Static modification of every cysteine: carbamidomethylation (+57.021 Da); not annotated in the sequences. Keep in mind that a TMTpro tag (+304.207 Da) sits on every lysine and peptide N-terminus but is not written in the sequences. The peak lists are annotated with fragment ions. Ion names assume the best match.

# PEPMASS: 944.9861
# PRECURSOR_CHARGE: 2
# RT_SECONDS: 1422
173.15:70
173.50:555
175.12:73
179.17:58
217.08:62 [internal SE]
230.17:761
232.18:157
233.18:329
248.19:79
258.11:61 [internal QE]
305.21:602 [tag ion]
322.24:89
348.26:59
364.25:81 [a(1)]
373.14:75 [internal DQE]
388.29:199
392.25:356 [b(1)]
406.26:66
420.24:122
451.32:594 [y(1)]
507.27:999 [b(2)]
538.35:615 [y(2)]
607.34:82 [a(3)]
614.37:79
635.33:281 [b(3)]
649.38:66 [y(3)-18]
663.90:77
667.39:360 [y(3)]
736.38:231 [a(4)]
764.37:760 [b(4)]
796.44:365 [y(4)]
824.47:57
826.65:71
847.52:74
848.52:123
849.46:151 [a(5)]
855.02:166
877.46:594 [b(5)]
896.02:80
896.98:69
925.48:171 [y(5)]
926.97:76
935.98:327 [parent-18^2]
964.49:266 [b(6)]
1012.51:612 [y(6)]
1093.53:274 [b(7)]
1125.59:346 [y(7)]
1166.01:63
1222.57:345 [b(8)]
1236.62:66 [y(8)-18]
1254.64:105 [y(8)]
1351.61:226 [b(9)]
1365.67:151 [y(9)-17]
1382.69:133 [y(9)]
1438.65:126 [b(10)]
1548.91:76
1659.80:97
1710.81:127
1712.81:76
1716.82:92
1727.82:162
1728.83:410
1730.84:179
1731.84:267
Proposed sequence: SDQELSEEESK (prob. 99%)
Molecular formula: C66[13C]14H131N15[15N]4O32
Monoisotopic mass: 1887.9559 Da
Mass error: +0.9 ppm
Explained intensity: 65%
Cleavages seen: 10 of 10
From protein: Sacsin (Sacs, D4A1D3)
Residues: 1353-1363
Residues the ladder does not order: none

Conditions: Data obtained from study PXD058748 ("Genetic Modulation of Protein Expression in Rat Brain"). The specimen is from Rattus norvegicus. The digesting enzyme was trypsin. Spectra from Orbitrap Fusion, fragmentation method HCD.